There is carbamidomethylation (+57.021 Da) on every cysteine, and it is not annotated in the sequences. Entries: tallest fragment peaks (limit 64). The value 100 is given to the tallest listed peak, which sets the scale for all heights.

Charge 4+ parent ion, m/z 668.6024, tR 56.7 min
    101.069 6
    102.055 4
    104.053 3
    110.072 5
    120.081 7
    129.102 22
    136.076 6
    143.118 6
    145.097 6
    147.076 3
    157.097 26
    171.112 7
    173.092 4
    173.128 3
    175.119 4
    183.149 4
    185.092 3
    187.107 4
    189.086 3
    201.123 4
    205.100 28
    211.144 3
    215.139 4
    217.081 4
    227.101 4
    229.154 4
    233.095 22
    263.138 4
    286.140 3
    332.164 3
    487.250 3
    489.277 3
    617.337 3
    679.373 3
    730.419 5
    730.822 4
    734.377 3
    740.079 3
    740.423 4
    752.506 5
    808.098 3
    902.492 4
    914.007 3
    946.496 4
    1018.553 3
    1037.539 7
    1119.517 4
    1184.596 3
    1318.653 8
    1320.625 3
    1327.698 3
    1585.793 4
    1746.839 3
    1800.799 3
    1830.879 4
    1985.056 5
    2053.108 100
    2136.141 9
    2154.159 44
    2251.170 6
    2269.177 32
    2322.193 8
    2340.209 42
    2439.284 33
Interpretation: TMVADTPENLRLKQQSELQSQVR
Estimated confidence: 0.99
Lower-ranked matches: none
Mods: none
Chemical formula: C111H191N35O39S
Monoisotopic mass: 2670.3759 Da
Mass error: +1.7 ppm
Explained intensity: 67%
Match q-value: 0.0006
Protein match: LIM and SH3 domain protein 1 (Lasp1, Q61792)
Species: Mus musculus
Measured neutral mass: 2670.380 Da
Order not fixed by the main ion series: T1-M2, P7-E8, N9-Q15, S16-E17, S20-V22
Fragment matches:
    101.069 6 ?
    102.055 4 imm. E
    104.053 3 imm. M
    110.072 5 ?
    120.081 7 ?
    129.102 22 ?
    136.076 6 ?
    143.118 6 int. VA-CO
    145.097 6 ?
    147.076 3 ?
    157.097 26 ?
    171.112 7 int. VA
    173.092 4 ?
    173.128 3 ?
    175.119 4 y(1)
    183.149 4 ?
    185.092 3 ?
    187.107 4 ?
    189.086 3 int. DT-CO
    201.123 4 ?
    205.100 28 a(2)
    211.144 3 ?
    215.139 4 ?
    217.081 4 int. DT
    227.101 4 int. PE
    229.154 4 ?
    233.095 22 b(2)
    263.138 4 ?
    286.140 3 int. VAD
    332.164 3 b(3)
    487.250 3 ?
    489.277 3 y(4)
    617.337 3 y(5)
    679.373 3 ?
    730.419 5 y(6)
    730.822 4 ?
    734.377 3 ?
    740.079 3 ?
    740.423 4 ?
    752.506 5 ?
    808.098 3 ?
    902.492 4 ?
    914.007 3 y(15)²⁺
    946.496 4 y(8)
    1018.553 3 y(17)-NH3²⁺
    1037.539 7 ?
    1119.517 4 ?
    1184.596 3 y(10)-H2O
    1318.653 8 ?
    1320.625 3 ?
    1327.698 3 ?
    1585.793 4 ?
    1746.839 3 ?
    1800.799 3 ?
    1830.879 4 ?
    1985.056 5 ?
    2053.108 100 y(17)
    2136.141 9 y(18)-H2O
    2154.159 44 y(18)
    2251.170 6 y(19)-H2O
    2269.177 32 y(19)
    2322.193 8 y(20)-H2O
    2340.209 42 y(20)
    2439.284 33 y(21)

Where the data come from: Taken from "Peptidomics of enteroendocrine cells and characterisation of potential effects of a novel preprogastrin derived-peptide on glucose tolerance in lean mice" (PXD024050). Material from Mus musculus was analysed. Note that the peptides were measured with no protease digestion. Mass spectrometer: Q Exactive.